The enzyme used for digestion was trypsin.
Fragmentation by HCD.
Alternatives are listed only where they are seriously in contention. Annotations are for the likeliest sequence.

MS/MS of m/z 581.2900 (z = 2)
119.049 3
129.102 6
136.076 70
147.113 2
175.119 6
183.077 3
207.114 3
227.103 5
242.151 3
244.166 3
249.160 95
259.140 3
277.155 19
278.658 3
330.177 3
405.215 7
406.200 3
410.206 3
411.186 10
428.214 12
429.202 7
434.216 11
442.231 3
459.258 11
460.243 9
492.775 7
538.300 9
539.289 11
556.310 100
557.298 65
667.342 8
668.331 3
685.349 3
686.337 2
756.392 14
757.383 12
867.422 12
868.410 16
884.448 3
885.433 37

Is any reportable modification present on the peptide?
Yes, the peptide bears deamidation on Q3.

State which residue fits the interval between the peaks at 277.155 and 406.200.
Measured gap 129.045 versus residue mass 129.043: a match to glutamine (Q) with deamidation.

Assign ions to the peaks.
147.113 is y1, 459.258 is y4, 556.310 is y5, 278.658 is y5^2, 685.349 is y6, 756.392 is y7, 885.433 is y8, 277.155 is b2, 406.200 is b3, 129.102 is y1-18, 442.231 is y4-17, 538.300 is y5-18, 539.289 is y5-17, 667.342 is y6-18, 668.331 is y6-17, 867.422 is y8-18, 868.410 is y8-17, 434.216 is y8-18^2, 259.140 is b2-18, 249.160 is a2, 227.103 is EP internal, 410.206 is PPTN internal, 136.076 is Imm-Y

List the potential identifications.
YIQ[Deamidated]AEPPTNK
Probability: 90%
Other contenders: none in contention